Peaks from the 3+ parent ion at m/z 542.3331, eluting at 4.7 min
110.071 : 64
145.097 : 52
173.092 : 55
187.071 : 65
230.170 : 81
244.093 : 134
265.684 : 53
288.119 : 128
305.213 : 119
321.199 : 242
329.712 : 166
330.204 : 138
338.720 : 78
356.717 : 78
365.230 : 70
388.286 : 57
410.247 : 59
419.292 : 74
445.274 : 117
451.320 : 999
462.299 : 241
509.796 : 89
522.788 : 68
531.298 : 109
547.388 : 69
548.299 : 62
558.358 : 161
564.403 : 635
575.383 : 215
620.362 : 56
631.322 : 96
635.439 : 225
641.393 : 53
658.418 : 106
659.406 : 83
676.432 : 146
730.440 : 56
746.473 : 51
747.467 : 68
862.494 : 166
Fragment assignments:
451.320	y1+ +K[TMTpro]
564.403	y2+ +L
635.439	y3+ +A
462.299	b1+ +[TMTpro]-R[Deamidated]
575.383	b2+ +I
676.432	b3+ +T
338.720	b3++
747.467	b4+ +A
862.494	b5+ +D
531.298	b7++ +QA
746.473	y4-NH3+
558.358	b2-NH3+
658.418	b3-H2O+
659.406	b3-NH3+
329.712	b3-H2O++
330.204	b3-NH3++
730.440	b4-NH3+
365.230	b4-H2O++
522.788	b7-NH3++
547.388	a2+
145.097	int TA-CO
173.092	int TA
187.071	int AD
244.093	int DQ
288.119	int TAD
305.213	cleaved tag
Top candidate: [TMTpro]-R[Deamidated]ITADQALK[TMTpro]
Confidence: 90%
Alternative assignments: none
Elemental formula: C59[13C]14H127N15[15N]4O21
Error: -1.9 ppm
Measured neutral mass: 1623.977 Da

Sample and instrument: Taxon: Homo sapiens. Recorded for this sample: run type: fraction series; material: spinal cord tissue; extract: high-pH reversed-phase peptide fraction; fraction: 86. The proteins were cleaved with trypsin. The instrument was Orbitrap Astral, and the fragmentation method was HCD.